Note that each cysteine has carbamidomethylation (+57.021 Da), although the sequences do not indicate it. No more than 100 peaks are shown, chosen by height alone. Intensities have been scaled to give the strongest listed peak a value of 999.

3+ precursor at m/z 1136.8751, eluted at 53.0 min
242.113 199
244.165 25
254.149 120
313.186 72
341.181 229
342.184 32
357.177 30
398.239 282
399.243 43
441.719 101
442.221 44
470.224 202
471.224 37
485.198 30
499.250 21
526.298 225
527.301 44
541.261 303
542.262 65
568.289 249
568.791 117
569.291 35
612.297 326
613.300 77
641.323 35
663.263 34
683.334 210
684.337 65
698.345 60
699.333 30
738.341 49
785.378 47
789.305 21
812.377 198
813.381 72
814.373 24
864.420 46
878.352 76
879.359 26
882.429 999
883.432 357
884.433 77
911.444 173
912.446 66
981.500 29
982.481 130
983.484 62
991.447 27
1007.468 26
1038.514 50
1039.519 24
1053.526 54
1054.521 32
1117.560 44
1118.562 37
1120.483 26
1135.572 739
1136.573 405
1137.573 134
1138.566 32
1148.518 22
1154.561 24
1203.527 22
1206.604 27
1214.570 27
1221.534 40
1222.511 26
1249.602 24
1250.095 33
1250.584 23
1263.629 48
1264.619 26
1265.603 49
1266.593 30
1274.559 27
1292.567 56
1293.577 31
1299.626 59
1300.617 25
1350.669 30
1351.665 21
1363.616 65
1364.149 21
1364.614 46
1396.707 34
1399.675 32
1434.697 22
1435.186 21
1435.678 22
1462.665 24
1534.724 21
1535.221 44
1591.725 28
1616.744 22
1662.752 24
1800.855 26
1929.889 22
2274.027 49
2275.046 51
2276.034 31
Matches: no confident match

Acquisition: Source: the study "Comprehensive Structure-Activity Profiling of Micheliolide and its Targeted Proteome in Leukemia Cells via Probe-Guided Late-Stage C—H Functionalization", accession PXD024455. Sample source (organism): Homo sapiens. Sample details: strain: M9-ENL1; material: cell lysate; extract: neutravidin pull-down with biotinylated micheliolide probe. Cleavage enzyme: trypsin. The fragmentation method was HCD, and the measurements were made on Q Exactive Plus.